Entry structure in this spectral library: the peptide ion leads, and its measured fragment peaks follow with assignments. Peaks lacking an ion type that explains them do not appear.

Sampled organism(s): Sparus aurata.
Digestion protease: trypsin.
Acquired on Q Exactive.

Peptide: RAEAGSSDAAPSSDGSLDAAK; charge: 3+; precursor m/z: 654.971
    147.113 = 178 "y1"
    157.097 = 133 "internal PS-CO"
    185.092 = 141 "internal PS"
    258.144 = 159 "internal GSL"
    289.186 = 109 "y3"
    378.666 = 73 "b8-H2O 2+"
    387.671 = 115 "b8 2+"
    404.214 = 68 "y4"
    485.247 = 75 "b5"
    524.250 = 329 "y11 2+"
    572.278 = 110 "b6"
    661.350 = 241 "y7"
    774.336 = 999 "b8"
    776.380 = 135 "y8"
    845.372 = 587 "b9"
    863.408 = 291 "y9"
    888.414 = 468 "a10"
    916.410 = 737 "b10"
    950.440 = 394 "y10"
    1029.481 = 88 "y11-H2O"
    1047.493 = 753 "y11"
Estimated confidence: 99%